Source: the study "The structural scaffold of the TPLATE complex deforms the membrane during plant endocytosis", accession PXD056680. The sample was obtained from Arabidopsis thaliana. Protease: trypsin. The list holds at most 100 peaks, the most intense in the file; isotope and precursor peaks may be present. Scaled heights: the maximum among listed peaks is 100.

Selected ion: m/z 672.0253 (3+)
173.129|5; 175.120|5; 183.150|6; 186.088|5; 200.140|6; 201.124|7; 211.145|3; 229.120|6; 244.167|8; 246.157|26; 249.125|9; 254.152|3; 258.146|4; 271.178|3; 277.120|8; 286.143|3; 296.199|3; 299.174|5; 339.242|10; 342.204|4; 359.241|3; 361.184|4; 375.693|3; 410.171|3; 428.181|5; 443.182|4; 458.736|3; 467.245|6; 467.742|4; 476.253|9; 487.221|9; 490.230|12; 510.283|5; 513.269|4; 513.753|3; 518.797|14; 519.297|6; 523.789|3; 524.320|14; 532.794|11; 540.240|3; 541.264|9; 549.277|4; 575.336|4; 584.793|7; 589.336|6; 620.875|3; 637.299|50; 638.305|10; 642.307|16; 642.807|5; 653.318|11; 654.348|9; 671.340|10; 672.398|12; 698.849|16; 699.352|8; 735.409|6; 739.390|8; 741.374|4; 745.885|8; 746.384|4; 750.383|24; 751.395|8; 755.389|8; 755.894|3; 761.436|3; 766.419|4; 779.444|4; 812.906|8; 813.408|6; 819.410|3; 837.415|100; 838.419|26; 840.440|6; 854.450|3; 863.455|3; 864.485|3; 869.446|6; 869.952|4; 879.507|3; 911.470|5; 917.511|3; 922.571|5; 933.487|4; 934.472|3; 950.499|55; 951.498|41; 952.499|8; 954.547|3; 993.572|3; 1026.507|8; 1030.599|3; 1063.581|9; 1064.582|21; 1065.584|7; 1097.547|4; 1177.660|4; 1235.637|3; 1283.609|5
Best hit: GQKPLPGTD[+57.0215]IISLFEDAR
Confidence in the match: highly likely
Modified residues: carbamidomethylation on D9
Elemental formula: C89H144N24O29
Calculated mass: 2013.0531 Da
Error: +0.5 ppm
Explained intensity: 66%
Bonds covered: 12 of 17
Precursor neutral mass: 2013.054 Da
Assigned peaks:
y1: 175.12
y2: 246.16
y3: 361.18
y4: 490.23
y5: 637.30
y6: 750.38
y6^2: 375.69
y7: 837.42
y8: 950.50
y9: 1063.58
y10: 1235.64
y13^2: 745.89
b2: 186.09
b5: 524.32
b8: 779.44
b9^2: 476.25
b10: 1064.58
b10^2: 532.79
b11: 1177.66
b11^2: 589.34
y7-18: 819.41
b5-17^2: 254.15
b8-18: 761.44
b9-18: 933.49
b9-17: 934.47
b9-18^2: 467.25
b10-18^2: 523.79
b17-18^2: 911.47
IS-28 internal: 173.13
PL-28 internal: 183.15
IS internal: 201.12
PL internal: 211.15
FE-28 internal: 249.13
D[+57.0215]I-28 internal: 258.15
FE internal: 277.12
D[+57.0215]I internal: 286.14
KPL internal: 339.24
PGTD[+57.0215] internal: 428.18
PGTD[+57.0215]I internal: 541.26
PGTD[+57.0215]II internal: 654.35
b9-18^2 M+1: 467.74
y5 M+1: 638.31
y13^2 M+1: 746.38
y7 M+1: 838.42
y8 M+1: 951.50
y8 M+2: 952.50
b10 M+1: 1065.58